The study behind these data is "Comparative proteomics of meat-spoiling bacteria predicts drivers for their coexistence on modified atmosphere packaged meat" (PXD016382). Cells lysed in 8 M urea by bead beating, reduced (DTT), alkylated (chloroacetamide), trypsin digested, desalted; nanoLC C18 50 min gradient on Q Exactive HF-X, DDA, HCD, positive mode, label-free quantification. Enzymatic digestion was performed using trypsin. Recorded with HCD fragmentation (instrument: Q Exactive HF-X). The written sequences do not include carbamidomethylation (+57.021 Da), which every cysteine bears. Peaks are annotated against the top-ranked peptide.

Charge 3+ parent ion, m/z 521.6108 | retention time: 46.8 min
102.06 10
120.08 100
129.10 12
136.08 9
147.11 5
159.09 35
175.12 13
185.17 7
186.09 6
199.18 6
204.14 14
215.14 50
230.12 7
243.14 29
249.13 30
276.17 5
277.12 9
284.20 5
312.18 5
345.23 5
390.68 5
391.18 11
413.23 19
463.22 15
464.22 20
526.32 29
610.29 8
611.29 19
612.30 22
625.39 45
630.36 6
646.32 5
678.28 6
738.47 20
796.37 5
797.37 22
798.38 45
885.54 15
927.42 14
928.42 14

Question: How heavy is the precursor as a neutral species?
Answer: Mass (neutral) 1561.811 Da, computed as (m/z − 1.00728) × 3.

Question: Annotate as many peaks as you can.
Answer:
175.12,y1
312.18,y2
413.23,y3
526.32,y4
625.39,y5
738.47,y6
885.54,y7
277.12,b2
678.28,b6
249.13,a2
215.14,internal IT
230.12,internal TQ
102.06,immonium E
120.08,immonium F

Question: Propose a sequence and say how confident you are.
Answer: FEGDTQFIVITHR
How sure: 99%
Next best: none in contention

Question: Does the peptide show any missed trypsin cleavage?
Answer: None present.

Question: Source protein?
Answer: Chromosome partition protein Smc (smc, A0AAW8R7D9, Carnobacterium divergens), residues 1139 to 1151; number of other genes with the same peptide: 1.

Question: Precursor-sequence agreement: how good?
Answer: The expected m/z is 521.6036, making the error +13.9 ppm.